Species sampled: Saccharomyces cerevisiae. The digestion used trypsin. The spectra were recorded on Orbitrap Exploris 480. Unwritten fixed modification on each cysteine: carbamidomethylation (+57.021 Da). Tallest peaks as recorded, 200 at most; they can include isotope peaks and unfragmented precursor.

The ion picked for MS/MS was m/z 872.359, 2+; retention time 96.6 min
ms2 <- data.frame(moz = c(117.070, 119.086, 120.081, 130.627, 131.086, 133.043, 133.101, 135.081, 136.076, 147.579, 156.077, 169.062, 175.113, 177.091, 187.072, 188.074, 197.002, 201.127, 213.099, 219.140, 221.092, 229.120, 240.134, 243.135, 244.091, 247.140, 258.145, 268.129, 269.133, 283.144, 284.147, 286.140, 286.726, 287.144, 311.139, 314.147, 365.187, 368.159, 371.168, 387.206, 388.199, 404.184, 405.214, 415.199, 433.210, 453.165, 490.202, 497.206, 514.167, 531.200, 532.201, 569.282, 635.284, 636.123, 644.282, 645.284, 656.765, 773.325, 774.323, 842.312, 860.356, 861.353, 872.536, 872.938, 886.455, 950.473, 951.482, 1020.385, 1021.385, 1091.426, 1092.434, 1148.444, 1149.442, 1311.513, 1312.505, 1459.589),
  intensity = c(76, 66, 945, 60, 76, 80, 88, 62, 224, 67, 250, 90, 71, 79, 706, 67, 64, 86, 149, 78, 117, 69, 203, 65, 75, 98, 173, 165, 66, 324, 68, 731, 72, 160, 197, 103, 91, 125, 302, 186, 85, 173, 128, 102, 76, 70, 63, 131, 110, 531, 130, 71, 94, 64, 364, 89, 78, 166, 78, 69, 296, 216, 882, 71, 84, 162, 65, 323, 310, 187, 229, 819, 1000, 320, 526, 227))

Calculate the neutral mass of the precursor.
1742.703 Da, calculated as (m/z − 1.00728) × 2.

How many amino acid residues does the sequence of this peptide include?
16 residues.

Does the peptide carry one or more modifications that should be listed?
The answer is no.

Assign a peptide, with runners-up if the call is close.
EGVFYGACSELCGTGH [almost certain]

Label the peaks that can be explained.
1149.442 is y11 M+1 | 120.081 is immonium F | 1148.444 is y11 | 286.140 is b3 | 187.072 is b2 | 531.200 is y5 | 644.282 is y6 | 283.144 is int(FY-28) | 1020.385 is y9 | 1311.513 is y12 | 1021.385 is y9 M+1 | 371.168 is y4 | 860.356 is y8 | 156.077 is y1 | 1092.434 is y10 M+1 | 136.076 is immonium Y | 861.353 is y8 M+1 | 311.139 is int(FY) | 1091.426 is y10 | 258.145 is a3 | 773.325 is y7 | 268.129 is b3-18 | 287.144 is b3 M+1 | 213.099 is y2 | 532.201 is y5 M+1 | 405.214 is a4 | 368.159 is int(FYG) | 221.092 is int(YG) | 314.147 is y3 | 415.199 is b4-18 | 635.284 is b6-18 | 169.062 is b2-18 | 645.284 is y6 M+1 | 133.043 is immonium C(cam) | 774.323 is y7 M+1 | 433.210 is b4 | 284.147 is int(FY-28) M+1 | 188.074 is b2 M+1 | 269.133 is b3-18 M+1 | 243.135 is int(EL)

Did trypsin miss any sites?
Count: 0.